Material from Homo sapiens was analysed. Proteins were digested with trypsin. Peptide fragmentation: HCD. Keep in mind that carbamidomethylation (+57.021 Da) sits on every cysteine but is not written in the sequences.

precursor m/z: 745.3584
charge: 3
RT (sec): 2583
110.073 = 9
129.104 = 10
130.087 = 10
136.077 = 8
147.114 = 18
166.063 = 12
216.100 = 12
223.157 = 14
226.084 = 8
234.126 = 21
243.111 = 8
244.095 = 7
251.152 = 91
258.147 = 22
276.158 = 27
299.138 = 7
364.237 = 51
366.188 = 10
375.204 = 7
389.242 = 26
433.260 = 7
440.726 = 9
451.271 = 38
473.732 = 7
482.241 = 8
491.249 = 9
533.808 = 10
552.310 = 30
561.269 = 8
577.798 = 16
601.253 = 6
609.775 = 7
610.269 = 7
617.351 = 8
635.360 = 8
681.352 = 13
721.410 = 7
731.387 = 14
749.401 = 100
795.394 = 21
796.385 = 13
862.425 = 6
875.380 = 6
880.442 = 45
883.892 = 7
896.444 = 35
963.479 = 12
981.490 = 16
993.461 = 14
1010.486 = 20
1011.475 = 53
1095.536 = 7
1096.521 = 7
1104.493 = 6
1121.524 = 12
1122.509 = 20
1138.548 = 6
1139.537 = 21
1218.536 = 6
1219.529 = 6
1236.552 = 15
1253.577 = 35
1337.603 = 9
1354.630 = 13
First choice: LHISPSNMTNQN[+0.9840]TNEYLEK 75%; or LHISPSNMTNQ[+0.9840]NTNEYLEK 15%
Protein: Histone deacetylase 1 (HDAC1, Q13547) | Protein positions: 343-361 | Protein's organism: Homo sapiens
Peak assignments for the leading candidate: y1 147.114; y2 276.158; y3 389.242; y4 552.310; y5 681.352; y6 795.394; y7 896.444; y8 1011.475; y9 1139.537; y10 1253.577; y11 1354.630; b2 251.152; b3 364.237; b4 451.271; b6 635.360; b7 749.401; b7^2 375.204; b8 880.442; b8^2 440.726; b9 981.490; b9^2 491.249; b10 1095.536; y1-H2O 129.104; y1-NH3 130.087; y2-H2O 258.147; y8-H2O 993.461; y9-H2O 1121.524; y9-NH3 1122.509; y9-H2O^2 561.269; y10-NH3 1236.552; y11-NH3 1337.603; y15-NH3^2 883.892; b4-H2O 433.260; b6-H2O 617.351; b7-H2O 731.387; b8-H2O 862.425; b9-H2O 963.479; b9-H2O^2 482.241; a2 223.157; a7 721.410; int. TN 216.100; int. NQ 243.111; int. QN[+0.9840] 244.095; int. PSN 299.138; imm. H 110.073; imm. Y 136.077